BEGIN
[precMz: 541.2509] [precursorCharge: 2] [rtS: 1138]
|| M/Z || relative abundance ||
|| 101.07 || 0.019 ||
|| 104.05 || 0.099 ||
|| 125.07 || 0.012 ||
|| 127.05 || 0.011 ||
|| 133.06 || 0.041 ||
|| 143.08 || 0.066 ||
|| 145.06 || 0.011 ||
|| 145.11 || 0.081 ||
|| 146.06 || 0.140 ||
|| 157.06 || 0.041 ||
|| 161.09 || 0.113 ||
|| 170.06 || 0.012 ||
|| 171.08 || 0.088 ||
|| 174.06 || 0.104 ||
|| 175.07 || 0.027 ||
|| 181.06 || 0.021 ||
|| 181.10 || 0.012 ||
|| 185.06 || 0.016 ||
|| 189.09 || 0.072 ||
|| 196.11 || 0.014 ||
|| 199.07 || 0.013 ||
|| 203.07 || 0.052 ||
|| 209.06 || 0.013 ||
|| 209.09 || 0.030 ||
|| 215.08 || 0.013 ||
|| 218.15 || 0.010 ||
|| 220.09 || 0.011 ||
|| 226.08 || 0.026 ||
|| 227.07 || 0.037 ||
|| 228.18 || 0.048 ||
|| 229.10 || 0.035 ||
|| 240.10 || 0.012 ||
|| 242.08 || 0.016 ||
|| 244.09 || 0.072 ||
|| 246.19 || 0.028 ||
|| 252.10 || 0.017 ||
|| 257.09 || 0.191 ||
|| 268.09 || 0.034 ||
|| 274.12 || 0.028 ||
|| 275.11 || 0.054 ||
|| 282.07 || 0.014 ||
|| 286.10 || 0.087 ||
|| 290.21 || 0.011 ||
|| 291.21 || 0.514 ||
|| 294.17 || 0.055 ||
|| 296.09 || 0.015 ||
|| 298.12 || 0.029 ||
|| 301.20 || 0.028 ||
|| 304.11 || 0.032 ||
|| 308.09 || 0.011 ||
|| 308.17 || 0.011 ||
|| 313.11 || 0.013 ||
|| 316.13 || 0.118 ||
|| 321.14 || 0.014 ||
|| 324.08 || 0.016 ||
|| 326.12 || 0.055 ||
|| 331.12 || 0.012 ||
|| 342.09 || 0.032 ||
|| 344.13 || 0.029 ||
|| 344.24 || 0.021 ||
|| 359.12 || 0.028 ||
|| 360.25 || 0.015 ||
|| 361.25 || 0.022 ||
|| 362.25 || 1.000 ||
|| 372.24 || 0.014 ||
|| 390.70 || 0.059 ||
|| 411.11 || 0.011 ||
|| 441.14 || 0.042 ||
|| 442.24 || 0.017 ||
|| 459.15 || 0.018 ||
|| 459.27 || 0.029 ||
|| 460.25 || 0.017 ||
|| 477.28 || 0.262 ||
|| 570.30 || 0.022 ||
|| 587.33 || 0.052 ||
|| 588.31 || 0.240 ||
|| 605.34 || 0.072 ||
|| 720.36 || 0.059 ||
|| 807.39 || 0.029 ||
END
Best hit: [Acetyl]-MTSDQDAK[iTRAQ4plex] (prob. 0.99)
Modified residues: acetylation on the N-terminus and an iTRAQ 4-plex tag on K8
Formula: C40[13C]3H72N11[15N]O18S
Share of listed intensity explained: 76%
Organism: Homo sapiens
Neutral mass: 1080.487 Da
Order not fixed by the main ion series: none
Fragment matches:
101.07 → imm(Q)
104.05 → imm(M)
145.11 → whole tag
146.06 → a1
161.09 → internal TS-CO
171.08 → internal TS-H2O
174.06 → b1
175.07 → internal SD-CO
185.06 → internal SD-H2O
189.09 → internal TS
203.07 → internal SD
244.09 → internal DQ
257.09 → b2-H2O
275.11 → b2
286.10 → internal TSD-H2O
291.21 → y1
294.17 → y4-H2O^2+
304.11 → internal TSD
313.11 → internal SDQ-H2O
331.12 → internal SDQ
344.13 → b3-H2O
344.24 → y2-H2O
359.12 → internal DQD
362.25 → y2
459.15 → b4-H2O
459.27 → y3-H2O
460.25 → y3-NH3
477.28 → y3
587.33 → y4-H2O
588.31 → y4-NH3
605.34 → y4
720.36 → y5
807.39 → y6

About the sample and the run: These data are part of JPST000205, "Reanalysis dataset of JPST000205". Derived from Homo sapiens. Quantitative proteomics comparing a metastatic clone of the colorectal cancer cell line HCT116 with its non-metastatic parent clone. Samples were iTRAQ 4-plex labelled (metastatic: 116/117. Sample conditions: strain: HCT116; material: cells; health: colorectal cancer; itraq mix: metastatic clone (116, 117) vs non-metastatic parent clone (114, 115). Digestion enzyme: trypsin. The data come from LTQ Orbitrap Velos.